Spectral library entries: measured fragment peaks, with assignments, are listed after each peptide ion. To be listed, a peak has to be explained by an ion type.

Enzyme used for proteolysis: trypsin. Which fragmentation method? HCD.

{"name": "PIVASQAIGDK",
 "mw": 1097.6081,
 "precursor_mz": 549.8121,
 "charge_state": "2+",
 "msms": [
  {"mz": 101.071, "intensity": 9, "assignment": "immonium Q"},
  {"mz": 129.102, "intensity": 14, "assignment": "y1-H2O"},
  {"mz": 130.086, "intensity": 4, "assignment": "y1-NH3"},
  {"mz": 143.118, "intensity": 3, "assignment": "int. VA-CO"},
  {"mz": 147.113, "intensity": 7, "assignment": "y1"},
  {"mz": 171.113, "intensity": 3, "assignment": "int. VA"},
  {"mz": 183.149, "intensity": 100, "assignment": "a2"},
  {"mz": 211.144, "intensity": 48, "assignment": "b2"},
  {"mz": 216.098, "intensity": 3, "assignment": "int. SQ"},
  {"mz": 262.140, "intensity": 3, "assignment": "y2"},
  {"mz": 287.135, "intensity": 10, "assignment": "int. ASQ"},
  {"mz": 310.214, "intensity": 9, "assignment": "b3"},
  {"mz": 319.162, "intensity": 17, "assignment": "y3"},
  {"mz": 358.173, "intensity": 14, "assignment": "int. ASQA"},
  {"mz": 432.246, "intensity": 15, "assignment": "y4"},
  {"mz": 503.282, "intensity": 11, "assignment": "y5"},
  {"mz": 614.316, "intensity": 3, "assignment": "y6-NH3"},
  {"mz": 631.343, "intensity": 5, "assignment": "y6"},
  {"mz": 718.375, "intensity": 16, "assignment": "y7"},
  {"mz": 789.411, "intensity": 30, "assignment": "y8"},
  {"mz": 888.479, "intensity": 54, "assignment": "y9"},
  {"mz": 1001.563, "intensity": 12, "assignment": "y10"}
]}
Assignment confidence: very high, 99%

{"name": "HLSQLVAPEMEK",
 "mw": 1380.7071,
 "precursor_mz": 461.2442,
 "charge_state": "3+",
 "msms": [
  {"mz": 102.055, "intensity": 8, "assignment": "immonium E"},
  {"mz": 110.071, "intensity": 59, "assignment": "immonium H"},
  {"mz": 129.102, "intensity": 26, "assignment": "y1-H2O"},
  {"mz": 130.087, "intensity": 9, "assignment": "y1-NH3"},
  {"mz": 141.102, "intensity": 7, "assignment": "int. AP-CO"},
  {"mz": 147.113, "intensity": 23, "assignment": "y1"},
  {"mz": 169.097, "intensity": 8, "assignment": "int. AP"},
  {"mz": 199.108, "intensity": 9, "assignment": "int. PE-CO"},
  {"mz": 223.156, "intensity": 19, "assignment": "a2"},
  {"mz": 227.103, "intensity": 38, "assignment": "int. PE"},
  {"mz": 251.151, "intensity": 55, "assignment": "b2"},
  {"mz": 258.145, "intensity": 13, "assignment": "y2-H2O"},
  {"mz": 261.090, "intensity": 9, "assignment": "int. EM"},
  {"mz": 276.156, "intensity": 13, "assignment": "y2"},
  {"mz": 290.164, "intensity": 7, "assignment": "b5^2"},
  {"mz": 298.140, "intensity": 13, "assignment": "int. APE"},
  {"mz": 317.149, "intensity": 42, "assignment": "y5^2"},
  {"mz": 320.171, "intensity": 7, "assignment": "b3-H2O"},
  {"mz": 329.182, "intensity": 8, "assignment": "int. LSQ"},
  {"mz": 338.182, "intensity": 10, "assignment": "b3"},
  {"mz": 358.143, "intensity": 17, "assignment": "int. PEM"},
  {"mz": 407.196, "intensity": 35, "assignment": "y3"},
  {"mz": 438.247, "intensity": 8, "assignment": "a4"},
  {"mz": 448.230, "intensity": 24, "assignment": "b4-H2O"},
  {"mz": 466.241, "intensity": 100, "assignment": "b4"},
  {"mz": 487.186, "intensity": 17, "assignment": "int. PEME"},
  {"mz": 518.228, "intensity": 8, "assignment": "y4-H2O"},
  {"mz": 536.239, "intensity": 19, "assignment": "y4"},
  {"mz": 551.330, "intensity": 25, "assignment": "a5"},
  {"mz": 561.315, "intensity": 7, "assignment": "b5-H2O"},
  {"mz": 579.326, "intensity": 97, "assignment": "b5"},
  {"mz": 633.292, "intensity": 83, "assignment": "y5"},
  {"mz": 678.396, "intensity": 14, "assignment": "b6"},
  {"mz": 686.316, "intensity": 7, "assignment": "y6-H2O"},
  {"mz": 704.328, "intensity": 55, "assignment": "y6"},
  {"mz": 803.397, "intensity": 10, "assignment": "y7"}
]}
Assignment confidence: very high, 99%